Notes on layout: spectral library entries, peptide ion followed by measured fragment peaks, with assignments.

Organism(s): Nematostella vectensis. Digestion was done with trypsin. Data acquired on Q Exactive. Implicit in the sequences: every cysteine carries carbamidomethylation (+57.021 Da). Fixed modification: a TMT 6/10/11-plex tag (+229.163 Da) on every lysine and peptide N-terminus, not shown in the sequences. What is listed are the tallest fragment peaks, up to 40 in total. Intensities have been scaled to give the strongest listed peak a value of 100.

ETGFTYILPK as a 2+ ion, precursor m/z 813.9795
101.071=5%
110.071=27%
120.081=18% = F immonium
136.075=15% = Y immonium
140.047=19%
158.135=11%
175.118=19%
176.159=20%
188.159=11%
230.169=100% = tag ion
248.180=9%
273.212=5%
301.208=5%
331.217=8% = a1+
345.196=5%
359.211=18% = b1+
376.274=40% = y1+
460.260=5% = b2+
473.327=96% = y2+
475.308=5%
475.342=5%
517.281=8% = b3+
574.301=9%
586.410=19% = y3+
664.349=8% = b4+
699.495=7% = y4+
721.372=5%
765.396=19% = b5+
769.950=11%
778.461=5%
900.460=7% = a6+
910.448=8% = b6-H2O+
928.457=38% = b6+
963.604=5% = y6+
1013.549=6% = a7+
1041.541=37% = b7+
1154.625=28% = b8+
1468.820=8%
1469.829=17%
1581.898=11%
Match confidence: firm, 99%

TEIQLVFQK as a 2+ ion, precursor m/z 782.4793
110.071=7%
120.081=5% = F immonium
140.047=18%
158.135=6%
168.065=4%
176.159=22%
188.159=12%
230.169=100% = tag ion
242.149=4% = int IQ
266.078=4%
287.190=4%
303.222=8% = a1+
315.258=4%
331.217=17% = b1+
343.253=6%
358.227=4%
376.274=36% = y1+
432.264=9% = a2+
460.259=45% = b2+
504.333=17% = y2+
545.350=6% = a3+
573.343=20% = b3+
651.400=31% = y3+
673.405=5% = a4+
701.401=32% = b4+
750.468=14% = y4+
814.484=26% = b5+
863.552=8% = y5+
913.552=17% = b6+
947.574=5%
991.610=6% = y6+
1060.620=5% = b7+
1105.699=6%
1189.678=6%
1234.739=5%
1335.785=6%
1389.796=5%
1406.819=18%
1407.818=42%
1546.935=9%
Match confidence: firm, 99%

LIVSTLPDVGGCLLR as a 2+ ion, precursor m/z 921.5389
136.075=6%
175.118=38% = y1+
176.159=14%
188.159=9%
213.086=7% = int PD
219.173=65%
230.169=100% = tag ion
271.175=5% = y2-NH3+
315.258=31% = a1+
343.252=78% = b1+
376.274=13%
386.258=16%
428.342=12% = a2+
455.317=6%
456.336=50% = b2+
527.410=6% = a3+
555.404=27% = b3+
642.435=15% = b4+
675.359=5% = y6+
725.471=12% = b5-H2O+
743.484=12% = b5+
766.974=6%
774.424=53% = y7+
833.472=17%
838.552=8% = b6-H2O+
856.566=16% = b6+
913.032=5%
986.503=23% = y9+
1068.645=8% = b8+
1200.632=7% = y11+
1287.665=16% = y12+
1386.733=14% = y13+
1387.737=36%
1418.814=23%
1499.824=7% = y14+
1500.819=30%
1613.907=8%
1667.911=6%
1684.942=19%
1685.937=52%
Match confidence: firm, 99%

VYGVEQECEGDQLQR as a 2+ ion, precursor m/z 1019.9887
112.087=7% = R-NH3 immonium
140.047=24%
158.092=5% = y1-NH3+
168.065=7%
169.133=7%
171.076=9%
175.119=30% = y1+
176.159=12%
188.159=7%
226.118=7%
230.170=100% = tag ion
286.150=6% = y2-NH3+
301.243=37% = a1+
303.177=6% = y2+
307.104=8%
329.238=42% = b1+
376.275=10%
492.301=15% = b2+
544.319=49% = y4+
549.322=22% = b3+
620.395=8% = a4+
648.391=13% = b4+
716.367=9% = y6+
777.433=12% = b5+
905.486=5% = b6+
911.506=9%
915.492=6%
920.542=5%
932.522=15%
956.560=7%
1005.443=8% = y8+
1034.531=7% = b7+
1324.600=7%
1391.574=6% = y11+
1495.665=9% = b11+
1572.923=6%
1710.717=7%
1711.739=26%
1881.845=11%
2021.942=10%
Match confidence: firm, 99%

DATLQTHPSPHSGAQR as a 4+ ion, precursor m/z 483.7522
101.071=12% = Q immonium
110.071=100% = H immonium
166.060=4%
167.092=3%
175.118=14% = y1+
185.091=5% = int PS
195.087=4%
207.123=5% = int HP-CO
211.118=4% = int TH-CO
230.169=4% = tag ion
235.118=15% = int HP
239.113=8% = int TH
248.180=5%
345.196=4% = b1+
416.232=9% = b2+
431.234=13% = y4+
473.253=4%
489.284=4% = a3+
517.280=29% = b3+
612.352=4% = b4-H2O+
630.364=13% = b4+
637.314=6% = y6-H2O+
655.324=14% = y6+
734.366=9% = y7-H2O+
752.376=21% = y7+
758.421=10% = b5+
809.442=4%
821.397=3% = y8-H2O+
829.515=4%
839.406=4% = y8+
841.459=6% = b6-H2O+
859.468=10% = b6+
918.449=5% = y9-H2O+
936.460=17% = y9+
938.578=20%
966.565=63%
996.527=7% = b7+
1055.505=3% = y10-H2O+
1162.600=6% = b9-H2O+
1180.610=7% = b9+
Match confidence: firm, 99%